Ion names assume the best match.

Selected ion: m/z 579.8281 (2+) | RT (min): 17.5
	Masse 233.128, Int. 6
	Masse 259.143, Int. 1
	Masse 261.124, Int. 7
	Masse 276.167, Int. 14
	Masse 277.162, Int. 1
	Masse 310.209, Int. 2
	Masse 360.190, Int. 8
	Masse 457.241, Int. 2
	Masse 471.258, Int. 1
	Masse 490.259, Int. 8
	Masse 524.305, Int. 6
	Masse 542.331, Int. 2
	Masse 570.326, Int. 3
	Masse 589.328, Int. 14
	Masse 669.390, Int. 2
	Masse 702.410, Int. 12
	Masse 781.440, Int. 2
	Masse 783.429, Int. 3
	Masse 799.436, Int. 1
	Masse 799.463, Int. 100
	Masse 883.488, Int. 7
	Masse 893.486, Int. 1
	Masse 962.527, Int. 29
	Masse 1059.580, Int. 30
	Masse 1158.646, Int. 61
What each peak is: 276.167 [y2 +TR]; 490.259 [y4 +VD]; 589.328 [y5 +V]; 702.410 [y6 +L]; 799.463 [y7 +P]; 962.527 [y8 +Y]; 1059.580 [y9 +P]; 360.190 [b3 +VPY]; 457.241 [b4 +P]; 570.326 [b5 +L]; 669.390 [b6 +V]; 883.488 [b8 +VD]; 542.331 [a5]; 1158.646 [parent]; 233.128 [internal PY-CO]; 261.124 [internal PY]; 310.209 [internal PLV]; 471.258 [internal PYPL]; 524.305 [internal PLVVD]
ID: VPYPLVVDTR - very strong
Modifications: none
Error: -2.4 ppm
Share of listed intensity explained: 97%
Cleavages seen: 7 of 9
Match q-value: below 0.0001
Protein: Flotillin-like protein FloA (floA, B2UQ16)
Position in protein: 64-73
Organism: Akkermansia muciniphila
Stretches of unproven order: V7-D8, T9-R10

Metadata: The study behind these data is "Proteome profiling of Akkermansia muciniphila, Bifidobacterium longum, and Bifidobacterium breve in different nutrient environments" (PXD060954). The specimen is from Akkermansia muciniphila ATCC BAA-835. Recorded for this sample: strain: ATCC BAA-835; treatment: monoculture; medium: BHI base medium; material: cell pellet; time: 24 h. The enzyme used for digestion was trypsin. The peptides were measured on timsTOF Pro.